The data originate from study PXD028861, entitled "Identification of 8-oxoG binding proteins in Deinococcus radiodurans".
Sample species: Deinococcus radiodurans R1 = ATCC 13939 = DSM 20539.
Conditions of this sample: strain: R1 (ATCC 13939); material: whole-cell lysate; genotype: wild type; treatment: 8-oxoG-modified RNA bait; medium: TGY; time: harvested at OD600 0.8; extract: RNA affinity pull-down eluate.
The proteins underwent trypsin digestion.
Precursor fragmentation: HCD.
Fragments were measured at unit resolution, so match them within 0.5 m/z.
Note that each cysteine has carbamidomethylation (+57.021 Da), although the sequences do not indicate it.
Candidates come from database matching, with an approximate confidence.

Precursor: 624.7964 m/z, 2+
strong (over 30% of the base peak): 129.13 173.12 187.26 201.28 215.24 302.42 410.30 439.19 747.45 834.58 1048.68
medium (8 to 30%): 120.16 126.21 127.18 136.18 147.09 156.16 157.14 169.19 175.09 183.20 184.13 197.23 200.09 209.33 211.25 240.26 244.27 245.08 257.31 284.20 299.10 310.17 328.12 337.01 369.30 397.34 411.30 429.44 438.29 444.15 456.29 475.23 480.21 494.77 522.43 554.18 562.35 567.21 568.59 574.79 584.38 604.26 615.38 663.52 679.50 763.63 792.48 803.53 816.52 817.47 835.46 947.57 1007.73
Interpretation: SLTLSYQQGDH (secure, 99%)
Elemental formula: C53H81N15O20; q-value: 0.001; Protein's organism: Deinococcus radiodurans; Precursor neutral mass: 1247.578 Da
Fragment ions:
| m/z | ion |
|---|---|
| 136.18 | imm. Y |
| 156.16 | y1 |
| 173.12 | a2 |
| 183.20 | b2-18 |
| 201.28 | b2 |
| 284.20 | b3-18 |
| 302.42 | b3 |
| 310.17 | y3-18 |
| 328.12 | y3 |
| 397.34 | b4-18 |
| 438.29 | y4-18 |
| 456.29 | y4 |
| 584.38 | y5 |
| 747.45 | y6 |
| 834.58 | y7 |
| 835.46 | y7 13C |
| 947.57 | y8 |
| 1048.68 | y9 |